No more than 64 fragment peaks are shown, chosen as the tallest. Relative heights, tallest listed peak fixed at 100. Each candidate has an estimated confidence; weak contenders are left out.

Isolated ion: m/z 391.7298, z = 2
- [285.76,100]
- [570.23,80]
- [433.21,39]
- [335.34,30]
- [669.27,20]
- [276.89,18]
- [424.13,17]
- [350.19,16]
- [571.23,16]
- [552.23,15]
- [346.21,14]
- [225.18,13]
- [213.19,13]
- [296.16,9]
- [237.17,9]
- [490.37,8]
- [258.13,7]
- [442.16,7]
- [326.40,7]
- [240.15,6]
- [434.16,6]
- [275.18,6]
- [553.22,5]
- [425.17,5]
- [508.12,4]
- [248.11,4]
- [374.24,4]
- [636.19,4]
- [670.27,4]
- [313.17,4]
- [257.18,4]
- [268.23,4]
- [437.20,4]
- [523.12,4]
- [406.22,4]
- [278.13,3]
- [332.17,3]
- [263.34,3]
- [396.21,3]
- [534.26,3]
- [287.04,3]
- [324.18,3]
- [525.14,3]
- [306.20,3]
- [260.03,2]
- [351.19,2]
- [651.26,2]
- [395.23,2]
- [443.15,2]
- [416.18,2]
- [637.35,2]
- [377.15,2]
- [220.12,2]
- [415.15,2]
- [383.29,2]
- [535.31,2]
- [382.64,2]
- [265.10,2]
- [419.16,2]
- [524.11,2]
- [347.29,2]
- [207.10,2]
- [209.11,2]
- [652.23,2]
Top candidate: IVHSAQK
Confidence: 99%
Modifications: none; Elemental formula: C34H59N11O10; Cleavages seen: 5 of 6; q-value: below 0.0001; Protein match: Glycerol kinase (glpK, P18157); Protein positions: 26-32; Taxon: Bacillus subtilis
Peak assignments:
m/z 285.76: y5++
m/z 570.23: y5
m/z 433.21: y4
m/z 335.34: y6++
m/z 669.27: y6
m/z 350.19: b3
m/z 571.23: y5 isotope
m/z 552.23: y5-H2O
m/z 346.21: y3
m/z 213.19: b2
m/z 258.13: y2-NH3
m/z 434.16: y4 isotope
m/z 275.18: y2
m/z 670.27: y6 isotope
m/z 257.18: y2-H2O
m/z 437.20: b4
m/z 332.17: b3-H2O
m/z 351.19: b3 isotope
m/z 416.18: y4-NH3

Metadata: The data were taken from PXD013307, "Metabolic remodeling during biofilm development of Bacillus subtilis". Source species: Bacillus subtilis subsp. subtilis NCIB 3610 = ATCC 6051 = DSM 10. Sample conditions: strain: NCIB 3610; material: pellicle biofilm cells; time: 28 h. Cleaved with trypsin. Fragmentation was carried out by HCD. Fragment tolerance: 0.5 m/z.